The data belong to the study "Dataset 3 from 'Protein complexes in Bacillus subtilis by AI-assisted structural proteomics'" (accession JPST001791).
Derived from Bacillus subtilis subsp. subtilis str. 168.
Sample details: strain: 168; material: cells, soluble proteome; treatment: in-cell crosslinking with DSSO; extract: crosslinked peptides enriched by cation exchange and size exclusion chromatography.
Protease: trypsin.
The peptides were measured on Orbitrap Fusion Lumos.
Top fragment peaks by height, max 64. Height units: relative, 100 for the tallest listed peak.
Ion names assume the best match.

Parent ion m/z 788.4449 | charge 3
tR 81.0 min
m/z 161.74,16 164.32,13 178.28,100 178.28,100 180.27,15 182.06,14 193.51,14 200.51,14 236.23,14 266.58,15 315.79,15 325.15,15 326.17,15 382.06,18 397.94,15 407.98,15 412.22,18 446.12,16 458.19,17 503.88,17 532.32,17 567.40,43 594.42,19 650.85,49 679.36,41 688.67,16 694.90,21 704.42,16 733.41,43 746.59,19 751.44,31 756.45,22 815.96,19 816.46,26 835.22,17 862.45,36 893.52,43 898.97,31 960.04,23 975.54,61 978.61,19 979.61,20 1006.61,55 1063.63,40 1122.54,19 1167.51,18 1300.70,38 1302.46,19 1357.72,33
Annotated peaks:
733.41: y7+
862.45: y8+ +E
975.54: y9+ +L
1300.70: y12+ +PEV
650.85: y12++
1357.72: y13+ +G
679.36: y13++
898.97: y18++
567.40: b5+
893.52: b9+
1006.61: b10+ +I
1063.63: b11+ +G
532.32: b11++
694.90: b14++ +PEV
751.44: b15++ +L
815.96: b16++ +E
978.61: a10+
326.17: PEV internal
816.46: b16++ M+1
979.61: a10+ M+1
Proposed sequence: RIALLPGDGIGPEVLESATDVLK (90%)
Modifications: none
Calculated monoisotopic mass: 2362.3108 Da
Intensity explained: 51%
Cleavages seen: 7 of 22
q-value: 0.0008
Protein: 3-isopropylmalate dehydrogenase (leuB, P05645)
Residues: 4-26
Taxon: Bacillus subtilis
Observed mass: 2362.313 Da
Residues the ladder does not order: R1-L5, P6-G9, P12-V14, S17-K23